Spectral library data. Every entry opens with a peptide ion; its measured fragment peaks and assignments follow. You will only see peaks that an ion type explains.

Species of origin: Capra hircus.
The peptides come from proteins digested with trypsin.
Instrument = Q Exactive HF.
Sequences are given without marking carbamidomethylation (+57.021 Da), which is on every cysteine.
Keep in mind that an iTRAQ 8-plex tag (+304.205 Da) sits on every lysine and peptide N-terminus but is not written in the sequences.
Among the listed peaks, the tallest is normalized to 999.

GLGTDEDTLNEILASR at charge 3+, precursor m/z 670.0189
(102.055,387) "immonium E"
(112.087,161) "immonium R-NH3"
(158.094,166) "y1-NH3"
(175.119,691) "y1"
(199.072,164) "int. TD-H2O"
(216.099,204) "int. NE-CO"
(217.082,237) "int. TD"
(227.067,129) "int. DE-H2O"
(244.093,454) "int. NE"
(245.076,244) "int. DE"
(245.125,215) "y2-NH3"
(262.151,286) "y2"
(305.211,172) "tag ion"
(316.163,197) "y3-NH3"
(333.188,466) "y3"
(357.178,356) "int. LNE"
(362.231,999) "b1"
(446.273,854) "y4"
(447.322,353) "a2"
(475.316,782) "b2"
(532.338,414) "b3"
(559.354,723) "y5"
(633.382,222) "b4"
(688.401,341) "y6"
(748.411,823) "b5"
(785.418,218) "y7-NH3"
(802.440,962) "y7"
(877.445,225) "b6"
(915.523,205) "y8"
(992.483,526) "b7"
(1075.511,365) "b8-H2O"
(1093.516,221) "b8"
Estimated probability: 99%

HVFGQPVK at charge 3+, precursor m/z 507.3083
(101.071,191) "immonium Q"
(110.071,668) "immonium H"
(158.093,51) "int. GQ-CO"
(169.133,235) "int. PV-CO"
(186.087,36) "int. GQ"
(197.129,47) "int. PV"
(205.098,54) "int. FG"
(221.637,835) "b1++"
(271.171,284) "b2++"
(344.706,66) "b3++"
(373.217,50) "b4++"
(414.272,253) "a1"
(442.267,999) "b1"
(451.316,478) "y1"
(513.341,73) "a2"
(541.338,160) "b2"
(550.381,123) "y2"
(647.434,202) "y3"
(745.424,55) "b4"
(873.482,51) "b5"
Estimated probability: 99%

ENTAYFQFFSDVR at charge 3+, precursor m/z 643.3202
(101.071,173) "immonium Q"
(136.076,999) "immonium Y"
(175.120,303) "y1"
(274.188,808) "y2"
(276.134,127) "int. FQ"
(434.251,406) "b1"
(548.297,269) "b2"
(623.315,242) "y5"
(631.330,339) "b3-H2O"
(649.342,276) "b3"
(720.381,370) "b4"
(770.394,186) "y6"
(883.457,181) "b5"
Estimated probability: 99%